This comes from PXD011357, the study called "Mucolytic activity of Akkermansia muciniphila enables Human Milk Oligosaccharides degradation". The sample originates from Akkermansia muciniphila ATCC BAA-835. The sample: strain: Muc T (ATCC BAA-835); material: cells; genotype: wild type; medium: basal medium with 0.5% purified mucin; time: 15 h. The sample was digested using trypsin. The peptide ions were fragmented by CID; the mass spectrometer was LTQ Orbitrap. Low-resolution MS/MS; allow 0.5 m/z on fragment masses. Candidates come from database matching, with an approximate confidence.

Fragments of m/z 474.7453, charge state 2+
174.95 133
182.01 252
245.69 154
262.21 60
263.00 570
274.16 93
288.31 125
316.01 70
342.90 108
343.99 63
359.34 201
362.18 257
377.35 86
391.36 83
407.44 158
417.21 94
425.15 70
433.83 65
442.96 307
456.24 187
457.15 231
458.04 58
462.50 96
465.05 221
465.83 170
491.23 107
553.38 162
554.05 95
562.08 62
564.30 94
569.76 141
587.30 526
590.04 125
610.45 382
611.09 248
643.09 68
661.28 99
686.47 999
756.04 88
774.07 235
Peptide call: DM(+15.99)VDLAIR (99%)
Mods: oxidation on M2; Calculated mass: 947.4746 Da; Precursor mass error: +1.5 ppm; Species: Akkermansia muciniphila; Measured neutral mass: 947.476 Da
Explained peaks:
174.95 133 y1
182.01 252 ?
245.69 154 ?
262.21 60 ?
263.00 570 b2
274.16 93 ?
288.31 125 y2
316.01 70 ?
342.90 108 ?
343.99 63 ?
359.34 201 y3
362.18 257 b3
377.35 86 ?
391.36 83 ?
407.44 158 ?
417.21 94 y7++
425.15 70 ?
433.83 65 ?
442.96 307 ?
456.24 187 ?
457.15 231 ?
458.04 58 ?
462.50 96 ?
465.05 221 ?
465.83 170 ?
491.23 107 ?
553.38 162 ?
554.05 95 ?
562.08 62 a5
564.30 94 ?
569.76 141 ?
587.30 526 y5
590.04 125 b5
610.45 382 ?
611.09 248 ?
643.09 68 b6-H2O
661.28 99 b6
686.47 999 y6
756.04 88 ?
774.07 235 ?